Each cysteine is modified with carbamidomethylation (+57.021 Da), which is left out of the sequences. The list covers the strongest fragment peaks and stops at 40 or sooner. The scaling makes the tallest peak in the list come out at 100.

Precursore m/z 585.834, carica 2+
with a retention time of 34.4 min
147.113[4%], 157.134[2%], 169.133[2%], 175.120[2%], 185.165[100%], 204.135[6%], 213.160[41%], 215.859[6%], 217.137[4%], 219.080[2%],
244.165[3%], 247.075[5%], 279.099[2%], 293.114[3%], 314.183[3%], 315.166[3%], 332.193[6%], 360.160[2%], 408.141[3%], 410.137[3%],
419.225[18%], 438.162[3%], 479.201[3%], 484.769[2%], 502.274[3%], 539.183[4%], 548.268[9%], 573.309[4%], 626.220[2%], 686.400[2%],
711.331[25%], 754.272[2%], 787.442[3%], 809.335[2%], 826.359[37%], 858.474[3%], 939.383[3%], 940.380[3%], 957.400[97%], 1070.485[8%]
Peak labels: 175.120: y1 +R, 502.274: y4 +AQQ, 573.309: y5 +A, 686.400: y6 +L, 787.442: y7 +T, 858.474: y8 +A, 484.769: y9-H2O 2+, 157.134: a2
Match: ALQATLAAQQR
ID confidence: 90%
Other candidates: none in contention
Modifications: none
Monoisotopic mass: 1169.6517 Da
Intensity explained: 5%
Bond coverage: 6 of 10
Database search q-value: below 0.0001
Protein match: Glypican-1 (GPC1, G3X745)
Location: 95-105
Organism: Bos taurus
Neutral mass: 1169.653 Da
Apparently also in the isolation window: VIMDYESQGK/2 at m/z 585.28, with 147.113: y1, 204.135: y2, 213.160: b2, 332.193: y3, 419.225: y4, 548.268: y5, 711.331: y6, 826.359: y7, 957.400: y8, 1070.485: y9

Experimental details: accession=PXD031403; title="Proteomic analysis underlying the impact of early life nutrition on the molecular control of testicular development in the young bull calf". Sample from Bos taurus. Experimental condition: material: testes parenchyma. Enzyme: trypsin. Mass spectrometer Q Exactive, fragmentation HCD.